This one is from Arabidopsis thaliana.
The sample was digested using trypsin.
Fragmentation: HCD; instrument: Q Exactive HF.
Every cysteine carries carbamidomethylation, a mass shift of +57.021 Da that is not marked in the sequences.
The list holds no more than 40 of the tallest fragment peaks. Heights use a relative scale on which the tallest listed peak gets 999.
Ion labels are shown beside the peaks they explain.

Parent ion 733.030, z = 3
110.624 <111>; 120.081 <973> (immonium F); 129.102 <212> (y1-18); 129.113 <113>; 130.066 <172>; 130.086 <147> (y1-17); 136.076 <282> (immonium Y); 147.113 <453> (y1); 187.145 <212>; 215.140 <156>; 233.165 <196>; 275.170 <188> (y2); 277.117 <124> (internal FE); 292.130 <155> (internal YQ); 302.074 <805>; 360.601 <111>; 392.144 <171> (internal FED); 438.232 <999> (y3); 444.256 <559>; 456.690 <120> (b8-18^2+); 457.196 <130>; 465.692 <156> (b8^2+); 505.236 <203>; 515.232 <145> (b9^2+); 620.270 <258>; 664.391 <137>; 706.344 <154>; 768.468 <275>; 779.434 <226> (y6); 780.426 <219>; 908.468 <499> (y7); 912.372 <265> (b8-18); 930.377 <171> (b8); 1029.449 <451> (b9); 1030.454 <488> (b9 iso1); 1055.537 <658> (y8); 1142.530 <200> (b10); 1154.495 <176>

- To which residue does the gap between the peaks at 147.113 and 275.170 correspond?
  The interval measures 128.057 and matches glutamine (Q), residue mass 128.059.

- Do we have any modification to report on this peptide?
  No.

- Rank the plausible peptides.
  MCHAETSLVLFEDLIYQK, probability 0.99

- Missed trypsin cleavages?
  There are none.

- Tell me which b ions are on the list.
  b8, b9 and b10.

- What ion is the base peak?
  That's y3 at m/z 438.232, in other words the last 3 residues (YQK), charge 1+.